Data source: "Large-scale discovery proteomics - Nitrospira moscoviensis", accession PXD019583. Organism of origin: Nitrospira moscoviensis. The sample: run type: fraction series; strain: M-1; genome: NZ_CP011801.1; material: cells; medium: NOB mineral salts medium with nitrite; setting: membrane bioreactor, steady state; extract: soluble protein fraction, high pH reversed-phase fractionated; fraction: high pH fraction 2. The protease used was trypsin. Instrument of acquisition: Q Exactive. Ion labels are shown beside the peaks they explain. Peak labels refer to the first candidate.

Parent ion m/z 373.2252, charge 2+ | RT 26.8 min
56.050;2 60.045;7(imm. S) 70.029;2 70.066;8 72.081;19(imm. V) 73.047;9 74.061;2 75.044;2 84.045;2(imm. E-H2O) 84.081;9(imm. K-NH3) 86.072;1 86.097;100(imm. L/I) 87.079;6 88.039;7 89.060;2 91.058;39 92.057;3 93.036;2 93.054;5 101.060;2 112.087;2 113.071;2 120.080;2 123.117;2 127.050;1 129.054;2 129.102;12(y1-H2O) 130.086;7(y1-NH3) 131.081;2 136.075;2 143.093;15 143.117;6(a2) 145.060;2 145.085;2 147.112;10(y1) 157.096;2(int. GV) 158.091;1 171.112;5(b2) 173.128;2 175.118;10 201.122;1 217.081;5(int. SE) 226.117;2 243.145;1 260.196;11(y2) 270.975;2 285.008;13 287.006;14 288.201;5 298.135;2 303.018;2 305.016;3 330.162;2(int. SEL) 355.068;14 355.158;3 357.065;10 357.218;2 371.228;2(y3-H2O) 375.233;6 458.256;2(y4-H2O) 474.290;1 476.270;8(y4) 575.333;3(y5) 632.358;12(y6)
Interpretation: LGVSELK
Probability correct: 99%
PTMs: none | Mass error: -3.1 ppm | Share of listed intensity explained: 50% | From protein: 2-aminoethylphosphonate--pyruvate transaminase (phnW, A0A0K2G858) | Location: 102-108 | Order not fixed by the main ion series: S4-E5